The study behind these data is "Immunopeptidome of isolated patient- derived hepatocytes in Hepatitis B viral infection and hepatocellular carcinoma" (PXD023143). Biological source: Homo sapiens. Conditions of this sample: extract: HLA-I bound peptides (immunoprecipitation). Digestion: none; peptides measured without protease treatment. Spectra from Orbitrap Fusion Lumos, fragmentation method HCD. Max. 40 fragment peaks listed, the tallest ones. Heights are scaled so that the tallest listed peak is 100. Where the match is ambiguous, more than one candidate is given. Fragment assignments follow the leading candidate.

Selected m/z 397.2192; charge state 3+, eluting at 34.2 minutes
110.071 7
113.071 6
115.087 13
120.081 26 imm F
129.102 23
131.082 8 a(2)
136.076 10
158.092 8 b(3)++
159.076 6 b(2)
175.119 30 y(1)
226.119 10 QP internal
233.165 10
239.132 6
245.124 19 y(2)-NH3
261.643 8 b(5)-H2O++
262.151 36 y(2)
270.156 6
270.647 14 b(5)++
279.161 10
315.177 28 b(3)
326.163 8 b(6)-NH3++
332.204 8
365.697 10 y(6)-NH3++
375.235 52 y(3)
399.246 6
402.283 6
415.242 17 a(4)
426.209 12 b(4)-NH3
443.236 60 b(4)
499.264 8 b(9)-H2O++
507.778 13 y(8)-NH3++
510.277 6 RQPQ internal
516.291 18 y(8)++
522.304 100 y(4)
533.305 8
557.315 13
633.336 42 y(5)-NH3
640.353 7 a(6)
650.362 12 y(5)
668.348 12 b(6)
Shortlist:
  GTRQPQFISR: 99%
Formula: C51H84N18O15 | Error: -0.5 ppm | Matched intensity: 81% | Cleavages seen: 8 of 9 | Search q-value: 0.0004 | Protein match: Vitronectin (VTN, P04004) | Protein positions: 328-337 | Residues the ladder does not order: G1-T2